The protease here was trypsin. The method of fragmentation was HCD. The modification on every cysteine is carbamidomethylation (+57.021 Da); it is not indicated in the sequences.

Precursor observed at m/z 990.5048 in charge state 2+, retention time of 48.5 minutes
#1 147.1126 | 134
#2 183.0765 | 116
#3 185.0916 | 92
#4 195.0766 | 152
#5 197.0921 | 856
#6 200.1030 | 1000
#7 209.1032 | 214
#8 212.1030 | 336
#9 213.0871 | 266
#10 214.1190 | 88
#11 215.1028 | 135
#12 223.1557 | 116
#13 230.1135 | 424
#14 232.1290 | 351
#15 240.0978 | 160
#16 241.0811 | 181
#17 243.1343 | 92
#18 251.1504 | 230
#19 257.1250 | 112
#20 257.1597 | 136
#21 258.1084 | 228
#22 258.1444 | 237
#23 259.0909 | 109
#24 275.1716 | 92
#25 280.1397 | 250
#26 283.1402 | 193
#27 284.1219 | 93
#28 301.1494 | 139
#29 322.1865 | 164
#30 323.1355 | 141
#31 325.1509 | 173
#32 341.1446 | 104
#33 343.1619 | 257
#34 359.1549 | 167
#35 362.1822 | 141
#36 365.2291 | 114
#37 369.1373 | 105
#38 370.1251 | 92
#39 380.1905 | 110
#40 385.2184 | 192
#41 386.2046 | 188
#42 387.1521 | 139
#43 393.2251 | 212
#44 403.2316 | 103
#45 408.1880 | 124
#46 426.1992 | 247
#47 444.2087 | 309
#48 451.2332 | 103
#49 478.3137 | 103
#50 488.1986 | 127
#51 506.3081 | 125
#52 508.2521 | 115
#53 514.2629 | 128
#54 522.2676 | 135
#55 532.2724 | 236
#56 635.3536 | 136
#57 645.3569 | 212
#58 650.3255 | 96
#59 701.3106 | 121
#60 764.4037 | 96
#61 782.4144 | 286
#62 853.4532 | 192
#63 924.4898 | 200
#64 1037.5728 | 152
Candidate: (+42.01)-TAQTQEELLAAHLEQQK
Conf.: very high
Theoretical neutral mass: 1978.9960 Da
Error: -0.5 ppm
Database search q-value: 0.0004
Precursor neutral mass: 1978.995 Da
Order taken from the database: T1-A2, Q5-E6, E7-L8
Ion assignments: y1 (147.1126), b2-H2O (197.0921), b2 (215.1028), y2-H2O (257.1597), y2-NH3 (258.1444), y2 (275.1716), int AAH (280.1397), int AQT-H2O (283.1402), int AQT (301.1494), int AHL (322.1865), b3-H2O (325.1509), int TQE-H2O (341.1446), b3 (343.1619), int TQE (359.1549), int HLE-H2O (362.1822), int HLE (380.1905), y3-H2O (385.2184), y3-NH3 (386.2046), int QEE (387.1521), int LAAH (393.2251), y3 (403.2316), b4-H2O (426.1992), b4 (444.2087), int AHLE (451.2332), int TQEE (488.1986), int HLEQ (508.2521), y4-H2O (514.2629), y4 (532.2724), y5 (645.3569), b6 (701.3106), y6-H2O (764.4037), y6 (782.4144), y7 (853.4532), y8 (924.4898), y9 (1037.5728)